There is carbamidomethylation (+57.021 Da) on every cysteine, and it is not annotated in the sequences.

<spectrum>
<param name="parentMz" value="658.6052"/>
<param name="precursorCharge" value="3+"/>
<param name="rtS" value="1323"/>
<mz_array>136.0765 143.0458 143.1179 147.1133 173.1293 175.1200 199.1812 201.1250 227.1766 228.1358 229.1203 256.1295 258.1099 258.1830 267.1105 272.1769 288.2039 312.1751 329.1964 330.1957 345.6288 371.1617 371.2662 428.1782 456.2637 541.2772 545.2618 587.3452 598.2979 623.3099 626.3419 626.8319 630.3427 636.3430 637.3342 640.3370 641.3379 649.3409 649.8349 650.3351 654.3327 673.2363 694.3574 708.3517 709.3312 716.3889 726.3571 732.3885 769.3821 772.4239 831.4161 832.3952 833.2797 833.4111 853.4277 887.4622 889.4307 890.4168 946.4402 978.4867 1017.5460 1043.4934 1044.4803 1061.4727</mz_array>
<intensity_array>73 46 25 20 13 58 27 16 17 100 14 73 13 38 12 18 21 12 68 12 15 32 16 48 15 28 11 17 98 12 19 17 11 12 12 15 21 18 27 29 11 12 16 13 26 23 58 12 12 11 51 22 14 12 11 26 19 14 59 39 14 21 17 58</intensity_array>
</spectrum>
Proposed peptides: unknown
Observed mass: 1972.794 Da

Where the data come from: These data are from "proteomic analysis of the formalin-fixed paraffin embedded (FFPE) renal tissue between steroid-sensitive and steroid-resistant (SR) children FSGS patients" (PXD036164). Origin (species): Homo sapiens. The sample: material: kidney biopsy, formalin-fixed paraffin-embedded; clinical group: focal segmental glomerulosclerosis (children). enzyme=trypsin. MS instrument: Q Exactive HF | fragmentation: HCD.